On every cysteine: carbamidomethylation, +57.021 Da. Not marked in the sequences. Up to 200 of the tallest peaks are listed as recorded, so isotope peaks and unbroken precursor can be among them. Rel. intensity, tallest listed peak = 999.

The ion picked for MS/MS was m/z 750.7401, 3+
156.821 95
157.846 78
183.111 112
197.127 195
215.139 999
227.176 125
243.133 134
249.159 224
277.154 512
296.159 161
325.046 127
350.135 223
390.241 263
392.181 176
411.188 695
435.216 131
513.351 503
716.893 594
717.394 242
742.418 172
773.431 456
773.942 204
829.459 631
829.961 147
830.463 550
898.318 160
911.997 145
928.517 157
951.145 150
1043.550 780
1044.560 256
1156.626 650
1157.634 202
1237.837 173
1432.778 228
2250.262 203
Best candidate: ELADYIIYIIDVSGGDKIPR
ID confidence: fairly confident
Chemical formula: C103H164N24O32
Mass error: +1.8 ppm
Share of listed intensity explained: 82%
Bonds covered: 9 of 19
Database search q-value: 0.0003
Residues the ladder does not order: E1-L2, A3-I6, Y8-I9, G14-D16, K17-R20
Fragment annotation:
215.139 → a2
1043.550 → y10
411.188 → b4-H2O
1156.626 → y11
829.459 → y8
716.893 → y13²⁺
830.463 → y8 isotope
277.154 → int(YI)
513.351 → y4
773.431 → y14²⁺
390.241 → int(YII)
1044.560 → y10 isotope
717.394 → y13²⁺ isotope
1432.778 → y13
249.159 → int(YI-CO)
350.135 → int(ADY)
1157.634 → y11 isotope
392.181 → int(DYI)
742.418 → y7
296.159 → b3-H2O
928.517 → y9
243.133 → b2
227.176 → int(II)

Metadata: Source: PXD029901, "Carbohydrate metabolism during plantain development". organism=Musa AAB Group. Conditions of this sample: material: fruit pulp; extract: phenol extraction, ammonium acetate precipitation, tryptic digest. Proteolysis: trypsin. Instrument used: Q Exactive.